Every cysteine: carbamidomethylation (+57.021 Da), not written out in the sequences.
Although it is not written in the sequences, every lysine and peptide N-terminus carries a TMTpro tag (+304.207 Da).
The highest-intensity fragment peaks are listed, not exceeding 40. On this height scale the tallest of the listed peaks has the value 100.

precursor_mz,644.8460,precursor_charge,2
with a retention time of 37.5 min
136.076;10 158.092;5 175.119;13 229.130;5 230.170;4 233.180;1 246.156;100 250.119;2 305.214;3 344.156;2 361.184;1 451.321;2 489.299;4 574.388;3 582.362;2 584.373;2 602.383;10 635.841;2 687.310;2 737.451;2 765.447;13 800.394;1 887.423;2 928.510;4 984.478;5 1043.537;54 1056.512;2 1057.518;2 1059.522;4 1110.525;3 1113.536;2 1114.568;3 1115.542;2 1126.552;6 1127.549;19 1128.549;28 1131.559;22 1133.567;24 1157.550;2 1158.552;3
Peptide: PSLYYDAR [0.99]
Modified residues: only the fixed ones
Molecular formula: C53[13C]7H90N12[15N]2O17
Share of listed intensity explained: 64%
Cleavages seen: 7 of 7
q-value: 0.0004
Protein: NADH dehydrogenase [ubiquinone] 1 beta subcomplex subunit 5, mitochondrial (Ndufb5, Q9CQH3)
Position in protein: 59-66
Taxon: Mus musculus
Observed mass: 1287.677 Da
Order taken from the database: none
Explained peaks:
136.076;10 [Y immonium] 158.092;5 [y1-17] 175.119;13 [y1] 229.130;5 [y2-17] 230.170;4 [?] 233.180;1 [?] 246.156;100 [y2] 250.119;2 [?] 305.214;3 [tag ion] 344.156;2 [y5^2] 361.184;1 [y3] 451.321;2 [?] 489.299;4 [b2] 574.388;3 [a3] 582.362;2 [?] 584.373;2 [b3-18] 602.383;10 [b3] 635.841;2 [p-18^2] 687.310;2 [y5] 737.451;2 [a4] 765.447;13 [b4] 800.394;1 [y6] 887.423;2 [y7] 928.510;4 [b5] 984.478;5 [?] 1043.537;54 [b6] 1056.512;2 [?] 1057.518;2 [?] 1059.522;4 [?] 1110.525;3 [?] 1113.536;2 [?] 1114.568;3 [b7] 1115.542;2 [?] 1126.552;6 [?] 1127.549;19 [?] 1128.549;28 [?] 1131.559;22 [?] 1133.567;24 [?] 1157.550;2 [?] 1158.552;3 [?]

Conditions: Source organism: Mus musculus. The sample was digested using trypsin. Which fragmentation method? HCD.